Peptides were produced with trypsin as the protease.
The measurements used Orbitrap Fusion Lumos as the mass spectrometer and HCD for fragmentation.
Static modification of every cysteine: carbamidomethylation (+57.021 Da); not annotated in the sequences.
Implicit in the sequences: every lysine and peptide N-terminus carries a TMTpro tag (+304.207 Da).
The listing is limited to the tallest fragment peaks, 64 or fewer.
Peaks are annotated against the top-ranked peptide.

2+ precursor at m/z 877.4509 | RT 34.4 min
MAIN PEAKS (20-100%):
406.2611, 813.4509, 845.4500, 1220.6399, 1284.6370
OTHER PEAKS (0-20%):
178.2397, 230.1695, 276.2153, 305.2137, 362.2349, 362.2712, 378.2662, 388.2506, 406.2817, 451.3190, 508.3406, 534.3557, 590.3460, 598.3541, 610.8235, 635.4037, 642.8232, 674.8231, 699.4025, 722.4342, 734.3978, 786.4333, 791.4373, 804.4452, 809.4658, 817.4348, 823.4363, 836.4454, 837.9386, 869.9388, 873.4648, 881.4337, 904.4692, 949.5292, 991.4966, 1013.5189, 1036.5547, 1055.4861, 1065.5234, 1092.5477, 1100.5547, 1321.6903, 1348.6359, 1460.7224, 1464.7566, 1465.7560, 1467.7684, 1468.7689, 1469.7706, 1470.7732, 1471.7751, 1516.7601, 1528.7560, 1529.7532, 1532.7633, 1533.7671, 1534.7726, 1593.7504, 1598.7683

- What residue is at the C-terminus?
  K, lysine.

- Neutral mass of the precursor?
  It is 1752.887 Da, since (m/z − 1.00728) × 2 gives that value.

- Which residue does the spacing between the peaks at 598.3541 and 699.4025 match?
  It works out to 101.0484, which fits threonine (T) (residue mass 101.0477).

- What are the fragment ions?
  845.4500 parent-CH4SO++, 406.2611 b1, 1284.6370 y10-CH4SO, 305.2137 intact tag, 642.8232 y10-CH4SO++, 1348.6359 y10, 378.2662 a1, 451.3190 y1, 534.3557 y2-CH4SO, 881.4337 b6, 809.4658 y5-CH4SO, 722.4342 y4-CH4SO, 817.4348 b6-CH4SO, 786.4333 y4, 598.3541 y2, 590.3460 b3, 674.8231 y10++, 1013.5189 y7-CH4SO, 873.4648 y5, 1100.5547 y8-CH4SO, 734.3978 b5, 1092.5477 b9-CH4SO, 699.4025 y3, 904.4692 b7-CH4SO, 991.4966 b8-CH4SO, 635.4037 y3-CH4SO

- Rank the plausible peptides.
  TPSSGM[Oxidation]SSTM[Oxidation]K
Confidence: very strong

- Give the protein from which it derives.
  E3 ubiquitin-protein ligase UBR4 (UBR4, Q5T4S7), residues 1731 to 1741.

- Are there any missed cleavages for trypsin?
  Missed cleavages: none.